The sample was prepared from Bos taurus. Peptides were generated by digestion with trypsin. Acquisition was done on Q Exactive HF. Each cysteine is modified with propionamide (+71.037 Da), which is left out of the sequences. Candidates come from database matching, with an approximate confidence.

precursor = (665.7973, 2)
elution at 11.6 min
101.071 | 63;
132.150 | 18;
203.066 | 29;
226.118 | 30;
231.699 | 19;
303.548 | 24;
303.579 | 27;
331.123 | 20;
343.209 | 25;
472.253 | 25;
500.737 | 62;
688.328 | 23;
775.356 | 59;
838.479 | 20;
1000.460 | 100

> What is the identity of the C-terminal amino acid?
Arginine (R).

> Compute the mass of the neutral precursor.
From (m/z − 1.00728) × 2 we get 1329.580 Da.

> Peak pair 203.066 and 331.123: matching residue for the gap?
The difference is 128.057, which corresponds to glutamine (Q), residue mass 128.059.

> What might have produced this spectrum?
1) SDQPQSSEEPAR, probability 0.99

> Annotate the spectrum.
{"101.07": "Imm-Q", "203.07": "b2", "226.12": "internal-QP", "331.12": "b3", "343.21": "y3", "472.25": "y4", "500.74": "y9²⁺", "688.33": "y6", "775.36": "y7", "1000.46": "y9"}

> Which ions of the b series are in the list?
b2 and b3.

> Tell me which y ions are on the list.
y3, y4, y6, y7 and y9.

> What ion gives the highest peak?
m/z 1000.460 is assigned as y9, that is, the last 9 residues (PQSSEEPAR), charge 1+.

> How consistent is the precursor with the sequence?
With a calculated m/z of 665.7971, the error comes to +0.3 ppm.